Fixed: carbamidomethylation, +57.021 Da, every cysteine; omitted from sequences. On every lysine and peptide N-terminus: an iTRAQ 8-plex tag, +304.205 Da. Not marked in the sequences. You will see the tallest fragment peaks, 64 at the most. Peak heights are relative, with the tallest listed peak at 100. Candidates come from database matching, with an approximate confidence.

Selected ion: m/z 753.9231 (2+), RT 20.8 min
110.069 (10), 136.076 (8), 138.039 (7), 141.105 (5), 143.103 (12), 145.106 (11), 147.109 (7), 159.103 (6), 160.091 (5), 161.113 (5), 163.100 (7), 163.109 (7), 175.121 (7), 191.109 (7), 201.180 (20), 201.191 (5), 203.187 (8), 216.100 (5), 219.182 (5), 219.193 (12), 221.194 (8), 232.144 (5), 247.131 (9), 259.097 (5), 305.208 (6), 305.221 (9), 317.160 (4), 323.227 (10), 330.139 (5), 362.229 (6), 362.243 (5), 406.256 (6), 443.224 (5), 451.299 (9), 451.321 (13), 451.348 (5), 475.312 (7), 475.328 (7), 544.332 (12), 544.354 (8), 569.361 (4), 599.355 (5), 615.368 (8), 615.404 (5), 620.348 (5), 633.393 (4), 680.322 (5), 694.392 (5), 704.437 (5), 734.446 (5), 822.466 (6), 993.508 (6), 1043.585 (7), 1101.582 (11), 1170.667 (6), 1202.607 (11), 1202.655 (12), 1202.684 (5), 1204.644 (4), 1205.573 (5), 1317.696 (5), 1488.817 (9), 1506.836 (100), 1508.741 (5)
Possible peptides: {"TNLAANMAQLR": "90%"}
Precursor error: +1.7 ppm
Bonds covered: 4 of 10
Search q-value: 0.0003
Measured neutral mass: 1505.832 Da
Fragment annotation:
m/z 175.121: y1
m/z 406.256: b1
m/z 615.368: b3-H2O
m/z 633.393: b3
m/z 704.437: b4
m/z 1101.582: y10
m/z 1202.607: b9-NH3

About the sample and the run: In terms of species, the sample is from Arachis hypogaea. Sample conditions: run type: fraction series; material: shell; extract: high-pH reversed-phase peptide fraction; itraq channels: mixed treatment conditions. Protease used: trypsin. The instrument in this experiment was TripleTOF 5600.